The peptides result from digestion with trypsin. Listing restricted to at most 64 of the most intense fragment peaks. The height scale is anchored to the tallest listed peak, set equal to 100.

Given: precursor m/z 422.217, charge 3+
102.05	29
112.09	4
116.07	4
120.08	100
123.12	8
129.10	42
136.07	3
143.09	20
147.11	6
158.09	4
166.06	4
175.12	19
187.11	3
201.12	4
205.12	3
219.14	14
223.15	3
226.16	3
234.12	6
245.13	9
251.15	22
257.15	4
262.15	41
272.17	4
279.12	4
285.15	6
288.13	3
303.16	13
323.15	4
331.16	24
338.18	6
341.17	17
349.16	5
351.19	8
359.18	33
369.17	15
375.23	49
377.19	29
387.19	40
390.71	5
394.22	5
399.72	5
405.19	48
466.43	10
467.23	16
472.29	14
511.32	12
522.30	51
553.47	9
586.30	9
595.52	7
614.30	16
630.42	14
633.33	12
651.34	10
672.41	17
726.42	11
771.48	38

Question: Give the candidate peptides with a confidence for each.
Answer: LHSEFEFLSR
Confidence in the match: almost certain, 99%

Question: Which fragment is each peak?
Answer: 262.15 (y2), 375.23 (y3), 522.30 (y4), 651.34 (y5), 251.15 (b2), 338.18 (b3), 467.23 (b4), 234.12 (b4^2), 614.30 (b5), 158.09 (y1-NH3), 245.13 (y2-NH3), 633.33 (y5-H2O), 390.71 (y6-H2O^2), 223.15 (a2), 586.30 (a5), 102.05 (immonium E), 112.09 (immonium R-NH3), 120.08 (immonium F)

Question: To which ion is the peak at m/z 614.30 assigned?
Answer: The peak at m/z 614.30 is b5: the first 5 residues (LHSEF), charge 1+.

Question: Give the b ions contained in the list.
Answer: b2, b3, b4 and b5.

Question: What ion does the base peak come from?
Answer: The peak at m/z 120.08 belongs to immonium F, i.e. the immonium ion of phenylalanine.

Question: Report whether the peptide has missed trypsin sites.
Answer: It has none.